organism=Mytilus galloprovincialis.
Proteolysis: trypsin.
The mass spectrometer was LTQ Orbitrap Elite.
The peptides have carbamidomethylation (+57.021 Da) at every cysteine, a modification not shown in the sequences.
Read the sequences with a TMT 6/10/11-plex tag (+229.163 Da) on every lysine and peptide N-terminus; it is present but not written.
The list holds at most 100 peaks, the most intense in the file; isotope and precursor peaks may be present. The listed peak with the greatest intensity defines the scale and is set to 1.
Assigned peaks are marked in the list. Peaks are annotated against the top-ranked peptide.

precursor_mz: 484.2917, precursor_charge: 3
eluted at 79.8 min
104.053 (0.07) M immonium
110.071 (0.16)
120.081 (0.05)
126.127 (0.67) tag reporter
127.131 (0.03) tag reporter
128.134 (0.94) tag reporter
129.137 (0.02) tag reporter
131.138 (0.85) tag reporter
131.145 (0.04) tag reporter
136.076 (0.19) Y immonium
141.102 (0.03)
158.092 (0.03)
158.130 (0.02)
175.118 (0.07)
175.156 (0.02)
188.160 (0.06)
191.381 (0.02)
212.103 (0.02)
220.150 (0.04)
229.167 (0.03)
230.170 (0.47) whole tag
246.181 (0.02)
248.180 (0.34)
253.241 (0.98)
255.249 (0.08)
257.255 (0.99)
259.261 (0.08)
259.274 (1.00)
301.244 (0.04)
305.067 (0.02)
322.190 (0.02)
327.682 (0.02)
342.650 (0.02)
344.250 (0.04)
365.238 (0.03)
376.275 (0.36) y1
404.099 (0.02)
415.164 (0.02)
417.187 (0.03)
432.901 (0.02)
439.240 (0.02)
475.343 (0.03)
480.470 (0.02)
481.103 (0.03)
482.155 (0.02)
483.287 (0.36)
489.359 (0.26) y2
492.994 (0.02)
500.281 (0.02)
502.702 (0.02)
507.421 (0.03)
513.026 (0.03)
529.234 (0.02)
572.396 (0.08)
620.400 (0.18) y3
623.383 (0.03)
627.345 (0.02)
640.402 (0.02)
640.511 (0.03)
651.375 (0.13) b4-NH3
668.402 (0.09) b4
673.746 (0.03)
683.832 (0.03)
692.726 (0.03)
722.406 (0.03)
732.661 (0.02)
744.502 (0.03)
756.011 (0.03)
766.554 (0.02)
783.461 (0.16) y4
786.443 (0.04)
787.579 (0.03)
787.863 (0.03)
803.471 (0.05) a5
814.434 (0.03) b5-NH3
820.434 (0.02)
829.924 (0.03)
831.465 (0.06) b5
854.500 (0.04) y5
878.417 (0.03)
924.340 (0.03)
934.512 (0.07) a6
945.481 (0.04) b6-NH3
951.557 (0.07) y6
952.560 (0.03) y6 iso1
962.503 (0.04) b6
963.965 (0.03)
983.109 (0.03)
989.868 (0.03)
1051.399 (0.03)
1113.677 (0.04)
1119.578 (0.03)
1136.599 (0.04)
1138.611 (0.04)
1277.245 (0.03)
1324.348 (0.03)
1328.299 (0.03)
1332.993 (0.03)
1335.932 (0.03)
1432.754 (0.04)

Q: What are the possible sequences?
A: RNPAYMLK
Estimated probability: 0.99
Other possibilities: none in contention

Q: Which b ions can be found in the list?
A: b4, b5 and b6.

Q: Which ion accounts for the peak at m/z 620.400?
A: The m/z 620.400 peak is y3, meaning the last 3 residues (MLK), charge 1+.